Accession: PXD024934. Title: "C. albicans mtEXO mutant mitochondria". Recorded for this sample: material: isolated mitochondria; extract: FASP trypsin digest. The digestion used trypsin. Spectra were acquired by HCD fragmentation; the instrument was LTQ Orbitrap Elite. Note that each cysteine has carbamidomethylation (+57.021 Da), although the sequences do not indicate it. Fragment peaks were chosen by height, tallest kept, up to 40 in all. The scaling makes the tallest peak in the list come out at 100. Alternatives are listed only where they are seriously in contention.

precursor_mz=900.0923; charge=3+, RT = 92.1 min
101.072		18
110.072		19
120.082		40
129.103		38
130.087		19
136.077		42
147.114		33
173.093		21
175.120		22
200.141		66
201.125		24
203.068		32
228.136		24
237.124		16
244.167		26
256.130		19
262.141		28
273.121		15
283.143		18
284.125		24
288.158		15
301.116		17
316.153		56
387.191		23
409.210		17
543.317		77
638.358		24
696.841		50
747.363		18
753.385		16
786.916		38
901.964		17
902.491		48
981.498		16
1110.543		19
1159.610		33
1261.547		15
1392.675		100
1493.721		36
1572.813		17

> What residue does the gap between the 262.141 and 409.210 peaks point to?
The interval measures 147.069 and matches phenylalanine (F), residue mass 147.068.

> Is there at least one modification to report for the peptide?
No, nothing to report.

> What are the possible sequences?
SDIANSAGENFVTPGQELDDTKFDK
Probability: 99%
Close rivals: nothing close

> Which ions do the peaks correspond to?
  147.114 y1
  262.141 y2
  409.210 y3
  638.358 y5
  753.385 y6
  981.498 y8
  1110.543 y9
  1392.675 y12
  696.841 y12²⁺
  1493.721 y13
  747.363 y13²⁺
  203.068 b2
  316.153 b3
  387.191 b4
  129.103 y1-H2O
  130.087 y1-NH3
  288.158 a3
  201.125 int. VT
  256.130 int. TPG
  273.121 int. ANS
  283.143 int. PGQ
  301.116 int. GEN
  101.072 imm. Q
  120.082 imm. F

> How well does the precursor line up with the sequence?
We calculate m/z 900.0875, so the error is +5.4 ppm.